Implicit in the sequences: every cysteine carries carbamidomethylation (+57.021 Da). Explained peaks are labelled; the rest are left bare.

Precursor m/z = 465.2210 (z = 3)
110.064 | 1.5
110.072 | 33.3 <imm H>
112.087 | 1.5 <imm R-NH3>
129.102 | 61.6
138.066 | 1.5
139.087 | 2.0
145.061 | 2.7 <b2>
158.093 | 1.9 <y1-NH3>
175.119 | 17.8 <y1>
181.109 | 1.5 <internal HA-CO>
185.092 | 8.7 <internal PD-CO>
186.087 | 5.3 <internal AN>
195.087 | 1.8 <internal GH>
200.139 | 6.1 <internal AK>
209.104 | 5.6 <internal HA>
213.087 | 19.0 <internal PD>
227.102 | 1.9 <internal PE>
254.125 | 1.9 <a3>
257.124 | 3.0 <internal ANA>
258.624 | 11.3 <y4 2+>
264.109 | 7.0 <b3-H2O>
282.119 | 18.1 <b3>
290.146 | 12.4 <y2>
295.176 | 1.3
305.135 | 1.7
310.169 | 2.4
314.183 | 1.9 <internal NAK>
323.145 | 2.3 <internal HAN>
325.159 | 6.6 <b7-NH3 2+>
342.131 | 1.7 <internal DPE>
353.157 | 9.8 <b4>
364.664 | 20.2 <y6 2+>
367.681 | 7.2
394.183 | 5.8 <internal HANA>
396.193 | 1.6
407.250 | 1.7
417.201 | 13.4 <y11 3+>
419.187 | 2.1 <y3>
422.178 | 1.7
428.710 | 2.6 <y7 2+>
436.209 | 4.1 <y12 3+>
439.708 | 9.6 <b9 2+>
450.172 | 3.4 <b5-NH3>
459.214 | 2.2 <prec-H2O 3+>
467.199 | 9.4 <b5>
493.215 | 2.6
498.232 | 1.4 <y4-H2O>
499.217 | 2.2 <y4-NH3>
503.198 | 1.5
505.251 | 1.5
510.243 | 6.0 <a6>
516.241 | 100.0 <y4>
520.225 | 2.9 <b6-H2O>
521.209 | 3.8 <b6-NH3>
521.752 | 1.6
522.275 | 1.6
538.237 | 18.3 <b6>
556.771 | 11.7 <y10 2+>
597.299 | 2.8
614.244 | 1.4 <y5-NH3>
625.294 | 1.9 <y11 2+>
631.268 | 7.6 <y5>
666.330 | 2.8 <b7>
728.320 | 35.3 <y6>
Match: SGHANAKPDPEDR, 99%
Bonds covered: 12 of 12
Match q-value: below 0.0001
Taxon: Marchantia polymorpha
Order not shown by the fragments: none

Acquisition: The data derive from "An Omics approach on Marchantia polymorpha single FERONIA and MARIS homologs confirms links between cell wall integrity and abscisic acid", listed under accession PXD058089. The analysed material came from Marchantia polymorpha. Recorded for this sample: run type: fraction series; material: thallus with rhizoids; pooled conditions: Tak-1, Tak-2, Mpfer-1, Mpmri-1; extract: strong cation exchange fractionation; fraction: SCX fraction 8. The sample was digested using trypsin. Mass spectrometer Q Exactive Plus, fragmentation HCD.